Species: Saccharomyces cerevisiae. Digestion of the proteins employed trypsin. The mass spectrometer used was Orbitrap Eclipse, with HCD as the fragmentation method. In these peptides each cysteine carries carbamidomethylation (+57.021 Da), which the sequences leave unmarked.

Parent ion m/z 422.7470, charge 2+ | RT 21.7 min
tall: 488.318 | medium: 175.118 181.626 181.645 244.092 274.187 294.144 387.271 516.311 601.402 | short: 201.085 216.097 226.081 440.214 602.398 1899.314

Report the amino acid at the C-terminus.
Arginine, R.

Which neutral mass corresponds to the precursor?
The expression (m/z − 1.00728) × 2 evaluates to 843.479 Da.

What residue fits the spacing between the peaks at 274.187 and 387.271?
The two peaks differ by 113.084; this matches leucine or isoleucine (L/I), residue mass 113.084.

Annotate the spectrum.
175.12 y1 +R
274.19 y2 +V
387.27 y3 +L
488.32 y4 +T
601.40 y5 +I
244.09 b2 +EN
226.08 b2-H2O
440.21 b4-H2O
216.10 a2

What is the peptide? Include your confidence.
ENITLVR [very strong]

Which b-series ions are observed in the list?
b2.